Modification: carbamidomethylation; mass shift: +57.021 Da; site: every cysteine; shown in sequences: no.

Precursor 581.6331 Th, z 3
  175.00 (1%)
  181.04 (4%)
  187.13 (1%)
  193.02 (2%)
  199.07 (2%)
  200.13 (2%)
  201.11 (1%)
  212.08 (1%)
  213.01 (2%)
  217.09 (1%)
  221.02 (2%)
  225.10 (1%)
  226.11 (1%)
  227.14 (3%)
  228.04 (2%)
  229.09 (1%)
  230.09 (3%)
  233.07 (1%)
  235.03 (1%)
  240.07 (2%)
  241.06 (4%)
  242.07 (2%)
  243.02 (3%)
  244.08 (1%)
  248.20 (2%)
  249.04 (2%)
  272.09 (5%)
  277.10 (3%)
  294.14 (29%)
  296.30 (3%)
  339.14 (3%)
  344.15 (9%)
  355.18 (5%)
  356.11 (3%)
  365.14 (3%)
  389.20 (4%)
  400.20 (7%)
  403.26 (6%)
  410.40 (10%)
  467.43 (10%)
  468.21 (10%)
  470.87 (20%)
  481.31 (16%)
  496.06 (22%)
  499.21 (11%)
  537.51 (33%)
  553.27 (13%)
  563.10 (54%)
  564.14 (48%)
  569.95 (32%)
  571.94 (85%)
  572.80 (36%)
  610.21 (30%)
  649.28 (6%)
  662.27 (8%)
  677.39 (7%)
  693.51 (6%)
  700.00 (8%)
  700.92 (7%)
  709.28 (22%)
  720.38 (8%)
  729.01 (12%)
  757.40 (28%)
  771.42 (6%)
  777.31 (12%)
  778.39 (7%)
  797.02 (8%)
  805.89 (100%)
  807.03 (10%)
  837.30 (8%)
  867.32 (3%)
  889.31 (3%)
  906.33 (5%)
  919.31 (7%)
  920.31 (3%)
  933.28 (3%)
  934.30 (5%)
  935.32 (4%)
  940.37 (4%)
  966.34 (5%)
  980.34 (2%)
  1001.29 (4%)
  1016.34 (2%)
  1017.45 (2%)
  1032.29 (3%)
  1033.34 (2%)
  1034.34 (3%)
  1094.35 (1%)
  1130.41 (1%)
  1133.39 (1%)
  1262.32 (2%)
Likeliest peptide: K[Label:2H(4)]PGQSFQEQVEHYR[Label:13C(6)]
Estimated confidence: 99%
Modifications: a SILAC label on K1 and a heavy SILAC label on R14
Elemental formula: C70[13C]6H109[2H]4N23O24
Monoisotopic mass: 1741.8781 Da
Bonds covered: 11 of 13
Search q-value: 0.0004
Protein match: U2 snRNP-associated SURP motif-containing protein (U2SURP, O15042)
Protein positions: 866-879
Measured neutral mass: 1741.877 Da
What each peak is: 181.04 = y1, 344.15 = y2, 481.31 = y3, 241.06 = y3^2, 610.21 = y4, 709.28 = y5, 355.18 = y5^2, 837.30 = y6, 966.34 = y7, 729.01 = y11^2, 757.40 = y12^2, 805.89 = y13^2, 537.51 = y13^3, 230.09 = b2, 649.28 = b6, 777.31 = b7, 389.20 = b7^2, 906.33 = b8, 1034.34 = b9, 467.43 = b12^3, 778.39 = b7 iso1

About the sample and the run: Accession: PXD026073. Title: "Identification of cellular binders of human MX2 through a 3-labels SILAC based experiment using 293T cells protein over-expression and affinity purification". This one is from Homo sapiens. Sample details: strain: 293T; material: cell lysate; extract: streptavidin affinity purification. Proteins were subjected to digestion with trypsin. Spectrometer: LTQ Orbitrap Velos. MS2 resolution: low (0.5 m/z tolerance).